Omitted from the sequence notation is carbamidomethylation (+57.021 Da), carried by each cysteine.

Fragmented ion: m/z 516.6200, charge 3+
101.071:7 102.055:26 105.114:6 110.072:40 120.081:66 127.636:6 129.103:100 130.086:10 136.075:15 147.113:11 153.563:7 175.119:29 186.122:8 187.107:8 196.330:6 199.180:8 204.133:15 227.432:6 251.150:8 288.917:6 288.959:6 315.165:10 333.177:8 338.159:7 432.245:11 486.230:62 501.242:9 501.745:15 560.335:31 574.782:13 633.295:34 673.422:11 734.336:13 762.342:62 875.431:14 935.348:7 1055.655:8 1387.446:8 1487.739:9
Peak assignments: 129.10 y1-H2O; 120.08 imm. F; 486.23 b4; 762.34 b6; 633.30 b5; 560.34 y5; 102.06 imm. E; 204.13 y2; 875.43 b7; 147.11 y1; 432.25 y4; 673.42 y6; 315.17 y3-H2O; 130.09 y1-NH3; 186.12 y2-H2O; 187.11 y2-NH3; 333.18 y3
Putative peptide: RDVDFELIKVEGK
Reliability: 0.99
Mods: none
Error: +1.7 ppm
Backbone bonds with an ion: 9 of 12
Source protein: T-complex protein 1 subunit epsilon (CCT5, P48643)
Residues the ladder does not order: R1-D4

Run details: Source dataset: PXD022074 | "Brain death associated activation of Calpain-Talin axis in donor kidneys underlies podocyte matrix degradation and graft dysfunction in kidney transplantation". Material from Homo sapiens was analysed. Conditions of this sample: run type: fraction series; material: kidney cortex biopsy, pooled; fraction: gel slice 12. Digestion protease: trypsin. The data come from Q Exactive HF.